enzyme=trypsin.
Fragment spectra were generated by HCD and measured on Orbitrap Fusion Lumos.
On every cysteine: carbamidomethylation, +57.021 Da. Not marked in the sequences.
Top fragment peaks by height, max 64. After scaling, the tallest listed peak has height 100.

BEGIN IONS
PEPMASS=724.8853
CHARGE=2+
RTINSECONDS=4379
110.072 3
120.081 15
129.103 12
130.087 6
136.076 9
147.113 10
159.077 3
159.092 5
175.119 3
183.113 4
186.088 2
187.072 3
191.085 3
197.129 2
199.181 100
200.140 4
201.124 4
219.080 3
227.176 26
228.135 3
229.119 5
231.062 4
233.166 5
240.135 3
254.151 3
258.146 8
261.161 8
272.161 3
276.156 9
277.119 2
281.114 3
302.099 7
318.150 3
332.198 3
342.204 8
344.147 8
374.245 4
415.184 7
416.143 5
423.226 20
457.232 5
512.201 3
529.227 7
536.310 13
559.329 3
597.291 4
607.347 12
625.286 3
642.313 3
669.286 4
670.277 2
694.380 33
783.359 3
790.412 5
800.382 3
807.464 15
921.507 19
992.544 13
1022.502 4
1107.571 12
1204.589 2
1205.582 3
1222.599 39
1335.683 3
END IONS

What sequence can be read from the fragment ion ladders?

The precursor at m/z 724.8853, charge 2+, has a neutral mass of 1447.756 Da.

y series | from C-terminus | start H2O + H+ (19.018):
y1 147.113: +128.095 = K
y2 276.156: +129.043 = E
y3 423.226: +147.070 = F
y4 536.310: +113.084 = L/I
y5 607.347: +71.037 = A
y6 694.380: +87.033 = S
y7 807.464: +113.084 = L/I
y8 921.507: +114.043 = N
y9 992.544: +71.037 = A
y10 1107.571: +115.027 = a mass that would fit D
y11 1222.599: +115.028 = D
y12 1335.683: +113.084 = L/I
End of the y ladder to MH+: 113.08 = L/I

The b series is read from the N-terminus and starts from a proton (1.007):
b2 227.176: +226.169 = a mass that would fit L/I + L/I
b3 342.204: +115.028 = D
b4 457.232: +115.028 = a mass that would fit D
b6 642.313: +185.081 = a gap consistent with A + N, or G + Q

That gives LLD[115.028 Da]ANLSALFEK; these steps do not settle the rest. Leu and Ile weigh the same, so both are written L.

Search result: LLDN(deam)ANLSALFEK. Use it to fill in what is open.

N(deam) weighs 115.027, for the gap of 115.028.
Peptide mass: 1447.756 Da (calculated).

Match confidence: 0.99
Explained peaks:
120.08 → immonium F
129.10 → y1-18
130.09 → y1-17
147.11 → y1
159.08 → int(SA)
183.11 → int(LS-18)
186.09 → int(AN)
187.07 → int(N(deam)A)
199.18 → a2
200.14 → int(NL-28)
201.12 → int(LS)
227.18 → b2
228.14 → int(NL)
229.12 → int(LD)
231.06 → int(DN(deam))
233.17 → int(LF-28)
254.15 → int(LSA-18)
258.15 → y2-18
261.16 → int(LF)
272.16 → int(LSA)
276.16 → y2
277.12 → int(FE)
302.10 → int(DN(deam)A)
332.20 → int(ALF)
342.20 → b3
344.15 → int(LDN(deam))
415.18 → int(LDN(deam)A)
416.14 → int(DN(deam)AN)
423.23 → y3
457.23 → b4
536.31 → y4
607.35 → y5
625.29 → b6-17
642.31 → b6
694.38 → y6
807.46 → y7
921.51 → y8
992.54 → y9
1107.57 → y10
1204.59 → y11-18
1205.58 → y11-17
1222.60 → y11
1335.68 → y12